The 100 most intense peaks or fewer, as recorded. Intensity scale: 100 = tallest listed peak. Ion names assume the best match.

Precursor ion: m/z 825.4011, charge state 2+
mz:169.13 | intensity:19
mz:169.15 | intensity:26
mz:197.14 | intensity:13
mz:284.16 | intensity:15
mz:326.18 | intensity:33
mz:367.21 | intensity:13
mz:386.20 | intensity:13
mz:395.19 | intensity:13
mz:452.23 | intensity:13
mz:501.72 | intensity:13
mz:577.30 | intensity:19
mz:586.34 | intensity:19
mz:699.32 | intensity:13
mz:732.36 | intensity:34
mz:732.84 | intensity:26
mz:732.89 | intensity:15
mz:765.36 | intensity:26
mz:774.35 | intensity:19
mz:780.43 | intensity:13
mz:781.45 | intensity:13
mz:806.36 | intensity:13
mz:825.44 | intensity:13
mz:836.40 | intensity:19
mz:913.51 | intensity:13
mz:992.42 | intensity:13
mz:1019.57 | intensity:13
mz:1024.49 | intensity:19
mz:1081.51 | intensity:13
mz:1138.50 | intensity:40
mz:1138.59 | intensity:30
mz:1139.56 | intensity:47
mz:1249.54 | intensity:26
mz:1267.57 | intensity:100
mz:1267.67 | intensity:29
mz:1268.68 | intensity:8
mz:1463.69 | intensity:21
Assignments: 284.16: b3, 577.30: y5, 732.36: y15^2, 765.36: y7, 836.40: y8, 1024.49: y10, 1081.51: y11, 1138.50: y12, 1249.54: y13-H2O, 1267.57: y13, 1463.69: y15
Best match: SVPVEGGSTASTTEAEK
Est. probability: 99%
Other contenders: nothing close
Modified residues: none
Chemical formula: C67H112N18O30
Monoisotopic mass: 1648.7792 Da
Error: +5.1 ppm
Measured neutral mass: 1648.788 Da

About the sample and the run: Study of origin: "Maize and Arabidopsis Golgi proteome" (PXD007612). Organisms in this study: Arabidopsis thaliana and Zea mays. The study compares the proteomes of ER and Golgi membranes isolated by flotation centrifugation from etiolated maize coleoptiles and young Arabidopsis leaves, focusing on cell wall synthesis enzymes. Maize Golgi membranes were further separated by free-flow electrophoresis into fractions to examine how the proteins are distributed across them. The digest was prepared with trypsin. Data were collected on TripleTOF 5600.